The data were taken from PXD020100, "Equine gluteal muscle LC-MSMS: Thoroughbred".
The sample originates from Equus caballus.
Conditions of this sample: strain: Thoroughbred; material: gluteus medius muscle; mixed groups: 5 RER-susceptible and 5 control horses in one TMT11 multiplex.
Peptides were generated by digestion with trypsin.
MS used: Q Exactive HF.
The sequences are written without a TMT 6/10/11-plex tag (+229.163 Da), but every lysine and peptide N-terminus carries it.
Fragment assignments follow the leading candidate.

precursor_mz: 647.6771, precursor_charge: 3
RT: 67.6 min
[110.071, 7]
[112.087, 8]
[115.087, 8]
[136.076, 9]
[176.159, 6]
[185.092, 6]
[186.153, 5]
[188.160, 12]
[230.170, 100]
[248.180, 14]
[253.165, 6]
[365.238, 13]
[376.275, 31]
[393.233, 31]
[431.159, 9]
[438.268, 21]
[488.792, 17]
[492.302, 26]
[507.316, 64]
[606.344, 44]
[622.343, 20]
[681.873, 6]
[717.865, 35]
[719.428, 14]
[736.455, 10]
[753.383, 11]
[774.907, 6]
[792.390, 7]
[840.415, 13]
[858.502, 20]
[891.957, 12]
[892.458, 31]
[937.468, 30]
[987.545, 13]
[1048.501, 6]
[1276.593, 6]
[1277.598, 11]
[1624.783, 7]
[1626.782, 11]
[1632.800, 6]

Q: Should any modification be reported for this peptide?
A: No, none.

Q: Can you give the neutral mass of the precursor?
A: It is 1940.009 Da, since (m/z − 1.00728) × 3 gives that value.

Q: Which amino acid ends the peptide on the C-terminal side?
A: The residue is lysine (K).

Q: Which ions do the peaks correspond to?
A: y1 +K = 376.275, y2 +M = 507.316, y3 +D = 622.343, y4 +M = 753.383, y5 +S = 840.415, y6 +P = 937.468, y11^2 = 774.907, b1 +Y = 393.233, b2 +V = 492.302, b3 +N = 606.344, b4 +L = 719.428, b5^2 +R = 438.268, b10^2 = 717.865, y7-18 = 1048.501, b5-17 = 858.502, b6-17 = 987.545, a1 = 365.238, internal PS = 185.092, internal PSMD = 431.159, R-17 immonium = 112.087, Y immonium = 136.076, whole tag = 230.170

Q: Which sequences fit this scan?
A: YVNLREPSMDMK
Chance of being right: 0.99
Could also be: -

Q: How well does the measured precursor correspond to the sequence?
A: Compared with the calculated m/z (647.6828), the error amounts to -8.8 ppm.